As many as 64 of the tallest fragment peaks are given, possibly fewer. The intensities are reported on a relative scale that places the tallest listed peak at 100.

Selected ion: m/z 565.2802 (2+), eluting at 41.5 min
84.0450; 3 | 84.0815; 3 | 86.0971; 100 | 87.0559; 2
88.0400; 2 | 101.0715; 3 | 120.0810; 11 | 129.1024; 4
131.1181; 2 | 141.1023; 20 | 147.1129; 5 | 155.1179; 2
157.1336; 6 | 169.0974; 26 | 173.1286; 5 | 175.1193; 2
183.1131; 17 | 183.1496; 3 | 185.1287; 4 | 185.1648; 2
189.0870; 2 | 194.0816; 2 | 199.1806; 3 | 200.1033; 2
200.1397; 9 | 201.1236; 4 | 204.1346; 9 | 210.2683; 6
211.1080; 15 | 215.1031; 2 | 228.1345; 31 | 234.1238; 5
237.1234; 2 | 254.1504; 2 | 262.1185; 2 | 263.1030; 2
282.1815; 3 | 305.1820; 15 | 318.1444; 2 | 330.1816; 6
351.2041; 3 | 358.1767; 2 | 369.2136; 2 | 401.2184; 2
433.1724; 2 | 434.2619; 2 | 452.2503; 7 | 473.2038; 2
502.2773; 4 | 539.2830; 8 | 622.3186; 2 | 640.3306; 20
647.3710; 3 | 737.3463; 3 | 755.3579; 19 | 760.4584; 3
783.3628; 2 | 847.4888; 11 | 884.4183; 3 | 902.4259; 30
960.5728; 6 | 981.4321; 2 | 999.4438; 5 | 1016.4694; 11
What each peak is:
y(1)	147.1129
y(2)	204.1346
y(3)	305.1820
y(4)	452.2503
y(5)	539.2830
y(6)	640.3306
y(7)	755.3579
y(8)	902.4259
y(9)	1016.4694
b(2)	228.1345
y(1)-H2O	129.1024
y(6)-H2O	622.3186
y(7)-H2O	737.3463
y(8)-H2O	884.4183
y(9)-NH3	999.4438
b(2)-NH3	211.1080
b(3)-NH3	358.1767
b(4)-NH3	473.2038
a(2)	200.1397
internal TS	189.0870
internal NF-CO	234.1238
internal NF	262.1185
internal FD	263.1030
K-NH3 immonium	84.0815
L/I immonium	86.0971
N immonium	87.0559
D immonium	88.0400
F immonium	120.0810
Possible peptides: {"LNFDTSFTGK": 0.99}
PTMs: none
Formula: C51H76N12O17
Explained intensity: 66%
Protein: Slr1908 protein (slr1908, P73103)

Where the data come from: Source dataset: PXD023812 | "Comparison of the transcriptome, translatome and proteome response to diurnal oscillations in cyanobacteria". Taxonomy: Synechocystis sp. PCC 6803 substr. GT-I. Recorded for this sample: strain: PCC 6803 substrain GT-I; material: cells; medium: BG-11; setting: turbidostat photobioreactor, artificial day-night light regime, 7% CO2. The digest was prepared with trypsin. These are HCD spectra acquired on Q Exactive HF.